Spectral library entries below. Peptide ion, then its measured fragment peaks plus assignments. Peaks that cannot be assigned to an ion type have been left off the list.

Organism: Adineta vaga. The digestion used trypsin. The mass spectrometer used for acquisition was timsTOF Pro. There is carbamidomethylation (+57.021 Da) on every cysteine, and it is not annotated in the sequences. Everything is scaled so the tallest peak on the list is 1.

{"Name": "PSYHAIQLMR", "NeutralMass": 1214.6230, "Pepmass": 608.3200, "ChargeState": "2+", "mzs": [301.131, 306.160, 313.190, 370.150, 388.164, 419.247, 434.745, 457.221, 485.215, 516.281, 547.307, 556.256, 559.794, 599.313, 660.389, 669.339, 731.425, 797.402, 868.482, 1031.542, 1118.580], "intensities": [0.035, 0.075, 0.040, 0.040, 0.094, 0.129, 0.336, 0.166, 0.117, 0.136, 0.194, 0.142, 0.196, 0.092, 0.652, 0.052, 1.000, 0.050, 0.519, 0.155, 0.150], "ion": ["int. YH", "y2+", "int. AIQ", "int. SYH-H2O", "int. SYH", "y3+", "y7++", "a4+", "b4+", "y8++", "y4+", "b5+", "y9++", "parent-H2O++", "y5+", "b6+", "y6+", "b7+", "y7+", "y8+", "y9+"]}
Certainty: high